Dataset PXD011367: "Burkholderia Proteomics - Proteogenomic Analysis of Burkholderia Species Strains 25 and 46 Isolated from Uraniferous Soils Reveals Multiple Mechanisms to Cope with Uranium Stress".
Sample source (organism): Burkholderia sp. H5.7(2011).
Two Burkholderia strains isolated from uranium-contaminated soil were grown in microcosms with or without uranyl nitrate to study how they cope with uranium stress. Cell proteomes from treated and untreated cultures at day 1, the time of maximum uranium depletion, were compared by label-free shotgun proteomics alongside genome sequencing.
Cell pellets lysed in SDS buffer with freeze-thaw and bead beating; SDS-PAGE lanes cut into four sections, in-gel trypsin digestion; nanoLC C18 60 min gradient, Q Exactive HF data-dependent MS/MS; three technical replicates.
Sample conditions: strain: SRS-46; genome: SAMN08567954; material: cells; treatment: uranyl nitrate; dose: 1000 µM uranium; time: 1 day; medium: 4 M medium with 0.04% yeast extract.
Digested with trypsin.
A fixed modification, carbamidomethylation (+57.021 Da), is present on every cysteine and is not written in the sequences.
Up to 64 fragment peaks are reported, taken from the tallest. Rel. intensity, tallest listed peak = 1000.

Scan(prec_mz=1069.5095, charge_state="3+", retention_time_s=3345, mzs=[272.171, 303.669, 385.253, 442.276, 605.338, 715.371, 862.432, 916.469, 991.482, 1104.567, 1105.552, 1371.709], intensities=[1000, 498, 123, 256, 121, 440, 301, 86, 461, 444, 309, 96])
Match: GSPVNESPLGLFDYDEDGPILEEQYGIPR
How sure: 90%
Modifications: none; Calculated monoisotopic mass: 3205.5092 Da
Explained peaks: y2 at 272.17; y3 at 385.25; y4 at 442.28; y5 at 605.34; y7 at 862.43; y8 at 991.48; y9 at 1104.57; y12 at 1371.71